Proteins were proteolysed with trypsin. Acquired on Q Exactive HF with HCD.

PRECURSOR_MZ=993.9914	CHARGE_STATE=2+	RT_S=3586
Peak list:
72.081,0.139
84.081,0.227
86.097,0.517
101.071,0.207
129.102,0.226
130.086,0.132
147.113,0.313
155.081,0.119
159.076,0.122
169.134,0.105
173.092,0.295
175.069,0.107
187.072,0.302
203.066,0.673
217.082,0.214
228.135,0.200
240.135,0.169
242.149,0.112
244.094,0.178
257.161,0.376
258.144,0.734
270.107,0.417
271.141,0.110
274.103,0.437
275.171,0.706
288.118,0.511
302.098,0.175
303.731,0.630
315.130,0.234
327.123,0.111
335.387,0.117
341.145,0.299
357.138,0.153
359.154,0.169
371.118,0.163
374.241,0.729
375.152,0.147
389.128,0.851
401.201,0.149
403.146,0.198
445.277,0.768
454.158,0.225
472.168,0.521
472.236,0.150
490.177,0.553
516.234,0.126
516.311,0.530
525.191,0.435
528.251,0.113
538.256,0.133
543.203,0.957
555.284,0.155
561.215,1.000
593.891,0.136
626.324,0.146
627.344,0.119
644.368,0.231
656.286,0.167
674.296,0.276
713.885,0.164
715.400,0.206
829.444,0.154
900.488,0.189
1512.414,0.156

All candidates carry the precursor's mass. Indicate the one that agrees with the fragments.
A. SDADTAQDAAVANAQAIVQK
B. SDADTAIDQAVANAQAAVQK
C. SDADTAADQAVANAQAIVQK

B fits best. b and y ion matches: 9 for A, 16 for B and 9 for C.

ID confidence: 99%
Explained peaks: 72.08 -> Imm-V, 84.08 -> Imm-K-NH3, 86.10 -> Imm-L/I, 101.07 -> Imm-Q, 129.10 -> y1-H2O, 130.09 -> y1-NH3, 147.11 -> y1, 155.08 -> int. TA-H2O, 159.08 -> int. DA-CO, 173.09 -> int. TA, 175.07 -> a2, 187.07 -> int. DA, 203.07 -> b2, 217.08 -> int. DT, 228.14 -> int. VQ, 242.15 -> int. AVA, 244.09 -> int. DQ, 257.16 -> y2-H2O, 258.14 -> y2-NH3, 270.11 -> int. ADT-H2O, 271.14 -> int. AQA, 274.10 -> b3, 275.17 -> y2, 288.12 -> int. ADT, 302.10 -> int. DAD, 315.13 -> int. DQA, 359.15 -> int. ADTA, 371.12 -> b4-H2O, 374.24 -> y3, 389.13 -> b4, 401.20 -> int. DTAI, 403.15 -> int. DADT, 445.28 -> y4, 472.17 -> b5-H2O, 490.18 -> b5, 516.31 -> y5, 543.20 -> b6-H2O, 561.22 -> b6, 627.34 -> y6-NH3, 644.37 -> y6, 656.29 -> b7-H2O, 674.30 -> b7, 713.89 -> y14²⁺, 715.40 -> y7, 829.44 -> y8, 900.49 -> y9